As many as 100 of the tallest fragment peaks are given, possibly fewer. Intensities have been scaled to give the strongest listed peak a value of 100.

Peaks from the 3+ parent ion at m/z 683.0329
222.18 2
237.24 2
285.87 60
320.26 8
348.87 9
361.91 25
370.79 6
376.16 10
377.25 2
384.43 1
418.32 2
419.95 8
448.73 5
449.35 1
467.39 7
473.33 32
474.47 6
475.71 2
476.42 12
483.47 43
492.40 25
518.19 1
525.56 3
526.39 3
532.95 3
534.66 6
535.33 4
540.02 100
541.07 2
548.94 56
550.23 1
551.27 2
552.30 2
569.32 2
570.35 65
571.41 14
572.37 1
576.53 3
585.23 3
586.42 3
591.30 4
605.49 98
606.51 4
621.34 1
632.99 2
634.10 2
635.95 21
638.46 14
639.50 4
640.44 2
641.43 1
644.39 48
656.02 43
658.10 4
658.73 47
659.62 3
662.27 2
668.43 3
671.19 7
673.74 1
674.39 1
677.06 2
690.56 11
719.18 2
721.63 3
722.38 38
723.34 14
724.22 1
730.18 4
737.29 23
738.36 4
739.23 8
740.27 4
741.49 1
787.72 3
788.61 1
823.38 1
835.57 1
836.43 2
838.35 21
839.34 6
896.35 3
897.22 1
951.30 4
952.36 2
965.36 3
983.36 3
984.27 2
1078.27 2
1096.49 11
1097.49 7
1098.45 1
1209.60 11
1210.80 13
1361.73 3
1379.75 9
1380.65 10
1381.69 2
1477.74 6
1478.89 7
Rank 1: (tmt)-HLAESESLLTS(ph)PPK(tmt)
Probability correct: 0.99
Mods: a TMT 6/10/11-plex tag on the N-terminus, phosphorylation on S11 and a TMT 6/10/11-plex tag on K14
Theoretical neutral mass: 2046.0804 Da
Precursor mass error: -1.7 ppm
Share of listed intensity explained: 61%
Backbone bonds with an ion: 9 of 13
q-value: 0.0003
Neutral mass: 2046.077 Da
Order not shown by the fragments: H1-A3, E4-E6
Fragment annotation: [(285.87, "y3^2"), (320.26, "y4-H3PO4^2"), (370.79, "y5-H3PO4^2"), (376.16, "y1"), (377.25, "y1 isotope"), (419.95, "y5^2"), (448.73, "b6^2"), (473.33, "y2"), (474.47, "y2 isotope"), (476.42, "y6^2"), (492.40, "b7^2"), (532.95, "y7^2"), (540.02, "b8-H2O^2"), (548.94, "b8^2"), (551.27, "b3"), (570.35, "y3"), (571.41, "y3 isotope"), (576.53, "y8^2"), (605.49, "b9^2"), (656.02, "b10^2"), (690.56, "b11-H3PO4^2"), (737.29, "y4"), (738.36, "y4 isotope"), (836.43, "b13^2"), (838.35, "y5"), (839.34, "y5 isotope"), (896.35, "b6"), (897.22, "b6 isotope"), (983.36, "b7"), (984.27, "b7 isotope"), (1096.49, "b8"), (1097.49, "b8 isotope"), (1209.60, "b9"), (1379.75, "b11-H3PO4"), (1477.74, "b11")]

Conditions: The sample was prepared from Homo sapiens. The enzyme used for digestion was trypsin. How were the spectra acquired? On Orbitrap Fusion Lumos, using CID. Expect fragment mass errors of up to 0.5 m/z.